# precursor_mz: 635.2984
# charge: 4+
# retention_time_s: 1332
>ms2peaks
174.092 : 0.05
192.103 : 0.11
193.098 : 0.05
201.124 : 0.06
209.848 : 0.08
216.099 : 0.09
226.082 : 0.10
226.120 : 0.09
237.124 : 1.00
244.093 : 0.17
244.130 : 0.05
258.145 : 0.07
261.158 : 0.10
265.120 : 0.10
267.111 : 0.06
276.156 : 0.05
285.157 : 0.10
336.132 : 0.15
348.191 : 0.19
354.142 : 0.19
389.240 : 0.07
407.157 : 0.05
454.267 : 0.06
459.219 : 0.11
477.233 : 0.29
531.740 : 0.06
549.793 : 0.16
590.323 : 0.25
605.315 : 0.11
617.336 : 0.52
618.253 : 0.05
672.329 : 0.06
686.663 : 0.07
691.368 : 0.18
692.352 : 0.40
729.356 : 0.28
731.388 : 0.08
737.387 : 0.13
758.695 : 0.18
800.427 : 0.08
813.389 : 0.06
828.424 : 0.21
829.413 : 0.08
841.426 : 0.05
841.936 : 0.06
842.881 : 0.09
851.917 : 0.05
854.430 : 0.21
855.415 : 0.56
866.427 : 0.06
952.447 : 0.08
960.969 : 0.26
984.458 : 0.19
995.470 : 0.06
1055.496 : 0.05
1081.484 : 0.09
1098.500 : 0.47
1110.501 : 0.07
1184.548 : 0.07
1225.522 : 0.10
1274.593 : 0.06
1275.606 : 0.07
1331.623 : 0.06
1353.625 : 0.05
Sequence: TYSEHPEKVNKDDEEFIESNK
Confidence in the match: firm, 99%
Mods: none; Formula: C109H164N28O42; Monoisotopic mass: 2537.1558 Da; Backbone bonds with an ion: 13 of 20; Neutral mass: 2537.164 Da; Order not shown by the fragments: T1-Y2, S3-E4, P6-N10, N20-K21
Peak labels:
y2+	261.158
y3+	348.191
y4+	477.233
y5+	590.323
y6+	737.387
y7+	866.427
y8+	995.470
y9+	1110.501
y10+	1225.522
y11+	1353.625
y16++	960.969
y17+++	686.663
y19+++	758.695
b2+	265.120
b5+	618.253
y2-NH3+	244.130
y4-H2O+	459.219
y16-NH3++	952.447
a2+	237.124
internal SEH-H2O	336.132
internal SEH	354.142
internal PEKV	454.267

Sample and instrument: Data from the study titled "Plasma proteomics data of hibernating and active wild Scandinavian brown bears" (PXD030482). Origin (species): Ursus arctos arctos. The sample: material: blood plasma (EDTA); extract: 50K MWCO filter permeate. Proteolytic enzyme: trypsin. Peptides were fragmented with HCD and the spectra were recorded on Q Exactive HF.